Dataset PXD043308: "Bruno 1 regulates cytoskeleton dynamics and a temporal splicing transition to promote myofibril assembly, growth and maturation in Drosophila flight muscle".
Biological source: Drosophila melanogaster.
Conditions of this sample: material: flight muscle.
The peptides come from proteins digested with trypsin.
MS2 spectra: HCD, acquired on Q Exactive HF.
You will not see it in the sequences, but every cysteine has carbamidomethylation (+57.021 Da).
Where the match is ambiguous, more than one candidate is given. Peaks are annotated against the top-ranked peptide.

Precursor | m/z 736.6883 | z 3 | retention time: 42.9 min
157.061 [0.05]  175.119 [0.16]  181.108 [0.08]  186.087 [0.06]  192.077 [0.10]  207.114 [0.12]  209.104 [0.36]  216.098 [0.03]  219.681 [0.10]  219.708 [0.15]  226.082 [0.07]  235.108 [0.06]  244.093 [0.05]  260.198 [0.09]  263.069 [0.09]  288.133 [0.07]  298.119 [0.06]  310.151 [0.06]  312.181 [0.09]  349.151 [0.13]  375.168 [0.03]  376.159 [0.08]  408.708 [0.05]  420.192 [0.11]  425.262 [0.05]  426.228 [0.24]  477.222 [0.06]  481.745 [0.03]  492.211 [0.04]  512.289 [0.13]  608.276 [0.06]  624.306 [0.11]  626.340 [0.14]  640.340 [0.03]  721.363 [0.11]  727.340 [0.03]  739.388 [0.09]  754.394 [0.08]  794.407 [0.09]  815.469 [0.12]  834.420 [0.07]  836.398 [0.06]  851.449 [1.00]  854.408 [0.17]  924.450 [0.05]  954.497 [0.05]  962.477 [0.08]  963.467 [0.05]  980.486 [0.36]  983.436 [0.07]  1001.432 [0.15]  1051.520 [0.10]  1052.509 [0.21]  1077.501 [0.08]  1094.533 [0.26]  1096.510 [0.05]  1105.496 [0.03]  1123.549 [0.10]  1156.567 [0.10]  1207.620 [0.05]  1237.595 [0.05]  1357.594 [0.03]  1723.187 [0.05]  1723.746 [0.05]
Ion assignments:
175.119,y1 +R
312.181,y2 +H
425.262,y3 +L
512.289,y4 +S
626.340,y5 +N
754.394,y6 +Q
851.449,y7 +P
426.228,y7^2
980.486,y8 +E
1094.533,y9 +N
1207.620,y10 +L
209.104,b2 +AH
310.151,b3 +T
739.388,b7
854.408,b8 +D
1001.432,b9 +M[+15.9949]
1357.594,b12 +LNE
834.420,y7-NH3
962.477,y8-H2O
963.467,y8-NH3
481.745,y8-H2O^2
1077.501,y9-NH3
420.192,b4-H2O
608.276,b6-H2O
721.363,b7-H2O
836.398,b8-H2O
983.436,b9-H2O
492.211,b9-H2O^2
1096.510,b10-H2O
181.108,a2
216.098,internal QS
226.082,internal NE-H2O
244.093,internal NE
263.069,internal DM[+15.9949]
375.168,internal M[+15.9949]LN
Best hit: AHTQSTIDM[+15.9949]LNEPQNSLHR
Chance of being right: 99%
Precursor error: +1.9 ppm
Backbone bonds with an ion: 14 of 18
Organism: Drosophila melanogaster
Measured neutral mass: 2207.043 Da
Stretches of unproven order: A1-H2, Q4-I7